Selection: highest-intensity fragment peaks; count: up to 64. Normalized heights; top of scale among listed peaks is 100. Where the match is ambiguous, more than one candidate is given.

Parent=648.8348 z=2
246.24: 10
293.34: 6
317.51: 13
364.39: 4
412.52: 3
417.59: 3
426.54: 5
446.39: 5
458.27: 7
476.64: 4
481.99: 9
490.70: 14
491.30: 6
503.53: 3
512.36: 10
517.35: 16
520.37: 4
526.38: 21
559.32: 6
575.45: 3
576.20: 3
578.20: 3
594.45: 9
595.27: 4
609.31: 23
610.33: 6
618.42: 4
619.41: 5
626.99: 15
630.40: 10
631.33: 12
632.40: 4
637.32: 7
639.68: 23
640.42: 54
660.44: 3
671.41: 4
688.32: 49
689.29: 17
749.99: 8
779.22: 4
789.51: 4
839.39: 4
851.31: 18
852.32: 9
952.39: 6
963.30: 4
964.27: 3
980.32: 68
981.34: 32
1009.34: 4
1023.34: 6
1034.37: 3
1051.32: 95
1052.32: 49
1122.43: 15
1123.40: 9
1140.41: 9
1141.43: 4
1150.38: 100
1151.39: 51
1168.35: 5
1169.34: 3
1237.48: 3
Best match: RMGLTEYEAVK (very high)
Mods: none
Mass error: +0.5 ppm
Bond coverage: 9 of 10
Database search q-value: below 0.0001
Precursor neutral mass: 1295.655 Da
Order not fixed by the main ion series: G3-L4
What each peak is:
246.24 → y2+
446.39 → y4+
609.31 → y5+
839.39 → y7+
1009.34 → y9+
1140.41 → y10+
458.27 → b4+
559.32 → b5+
688.32 → b6+
851.31 → b7+
980.32 → b8+
490.70 → b8++
1051.32 → b9+
526.38 → b9++
1150.38 → b10+
671.41 → b6-NH3+
963.30 → b8-NH3+
1034.37 → b9-NH3+
1122.43 → y10-H2O+ or a10+
639.68 → prec-H2O++
610.33 → y5+ isotope
689.29 → b6+ isotope
852.32 → b7+ isotope
964.27 → b8-NH3+ isotope
981.34 → b8+ isotope
1052.32 → b9+ isotope
1141.43 → y10+ isotope
1151.39 → b10+ isotope

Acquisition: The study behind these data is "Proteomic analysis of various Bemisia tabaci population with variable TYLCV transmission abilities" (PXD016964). The material is from Bemisia tabaci. Sample details: material: whole adult insects; medium: cotton seedlings. Digestion of the proteins employed trypsin. Instrument of acquisition: LTQ Orbitrap Velos. Low-resolution MS/MS; allow 0.5 m/z on fragment masses.